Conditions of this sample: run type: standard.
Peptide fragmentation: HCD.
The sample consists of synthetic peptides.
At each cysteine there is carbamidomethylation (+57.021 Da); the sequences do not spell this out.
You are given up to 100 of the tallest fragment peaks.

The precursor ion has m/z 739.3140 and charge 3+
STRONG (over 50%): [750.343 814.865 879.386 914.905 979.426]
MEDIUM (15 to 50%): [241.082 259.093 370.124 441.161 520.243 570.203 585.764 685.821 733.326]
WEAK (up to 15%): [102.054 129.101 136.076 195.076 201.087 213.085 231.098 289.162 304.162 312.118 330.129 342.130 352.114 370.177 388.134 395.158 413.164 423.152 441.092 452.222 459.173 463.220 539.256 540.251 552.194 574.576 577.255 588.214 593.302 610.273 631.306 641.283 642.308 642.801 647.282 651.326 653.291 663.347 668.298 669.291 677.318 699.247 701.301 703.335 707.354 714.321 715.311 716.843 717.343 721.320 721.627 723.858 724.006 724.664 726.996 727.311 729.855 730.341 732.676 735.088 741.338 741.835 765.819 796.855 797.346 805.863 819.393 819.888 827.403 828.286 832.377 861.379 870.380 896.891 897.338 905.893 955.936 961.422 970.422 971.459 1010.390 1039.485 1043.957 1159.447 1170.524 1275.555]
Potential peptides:
1) EEEAEEESLMNKEESYGGR [high]
PTMs: none; Chemical formula: C89H138N24O40S; Theoretical neutral mass: 2214.9223 Da; Error: -1.0 ppm; Share of listed intensity explained: 81%; Cleavages seen: 16 of 18; Stretches of unproven order: G17-R19
Peak assignments: 102.054 is a1, 136.076 is immonium Y, 201.087 is EA internal, 231.098 is a2, 241.082 is b2-H2O, 259.093 is b2, 289.162 is y3, 312.118 is EEA-H2O internal, 330.129 is EEA internal, 370.124 is b3-H2O, 388.134 is b3, 441.161 is b4-H2O, 452.222 is y4, 459.173 is b4, 463.220 is y8^2, 520.243 is y9^2, 539.256 is y5, 570.203 is b5-H2O, 577.255 is y10-NH3^2, 585.764 is y10^2, 588.214 is b5, 610.273 is y16^3, 642.308 is y11^2, 653.291 is y17^3, 668.298 is y6, 685.821 is y12^2, 699.247 is b6-H2O, 701.301 is b12-H2O^2, 741.338 is y13-H2O^2, 741.835 is y13-NH3^2, 750.343 is y13^2, 765.819 is b13-H2O^2, 797.346 is y7, 805.863 is y14-H2O^2, 814.865 is y14^2, 828.286 is b7-H2O, 870.380 is y15-H2O^2, 879.386 is y15^2, 905.893 is y16-H2O^2, 914.905 is y16^2, 970.422 is y17-H2O^2, 979.426 is y17^2, 1039.485 is y9, 1043.957 is y18^2, 1159.447 is b10-H2O, 1170.524 is y10